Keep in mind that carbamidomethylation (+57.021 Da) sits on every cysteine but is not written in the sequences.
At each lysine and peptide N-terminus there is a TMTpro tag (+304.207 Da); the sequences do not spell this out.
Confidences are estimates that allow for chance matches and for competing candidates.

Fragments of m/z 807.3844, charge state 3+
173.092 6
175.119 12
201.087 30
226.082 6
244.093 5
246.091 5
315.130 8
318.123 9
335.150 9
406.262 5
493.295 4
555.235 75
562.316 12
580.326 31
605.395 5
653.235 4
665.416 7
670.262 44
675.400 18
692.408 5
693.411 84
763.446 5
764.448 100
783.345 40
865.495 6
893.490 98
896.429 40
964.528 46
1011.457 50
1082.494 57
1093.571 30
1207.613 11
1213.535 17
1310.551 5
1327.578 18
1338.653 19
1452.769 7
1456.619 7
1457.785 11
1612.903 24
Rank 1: TSSLAEAENMADLIDGYCR
Probability correct: 0.99
Runners-up: -
Modifications: only the fixed ones; Chemical formula: C94[13C]7H163N25[15N]2O37S2; Calculated mass: 2419.1320 Da; Precursor error: -0.3 ppm; Bonds covered: 17 of 18; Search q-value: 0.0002; Taxon: Rattus norvegicus
Ions assigned:
175.119  y1
335.150  y2
555.235  y4
670.262  y5
783.345  y6
896.429  y7
1011.457  y8
1082.494  y9
1213.535  y10
1327.578  y11
1456.619  y12
406.262  b1
493.295  b2
580.326  b3
693.411  b4
764.448  b5
893.490  b6
964.528  b7
1093.571  b8
1207.613  b9
1338.653  b10
318.123  y2-NH3
653.235  y5-NH3
1310.551  y11-NH3
562.316  b3-H2O
675.400  b4-H2O
665.416  a4
865.495  a6
173.092  int AE-CO
201.087  int AE
226.082  int EN-H2O
244.093  int EN
246.091  int NM
315.130  int AEN

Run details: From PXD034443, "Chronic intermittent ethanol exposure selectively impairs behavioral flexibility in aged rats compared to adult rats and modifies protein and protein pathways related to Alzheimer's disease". In terms of species, the sample is from Rattus norvegicus. Sample details: material: hippocampus; time: young adult (8 weeks old at start); tmt mix: ethanol gavage and water gavage rats; fraction: 16. Cleavage enzyme: trypsin. Data were collected on Q Exactive HF.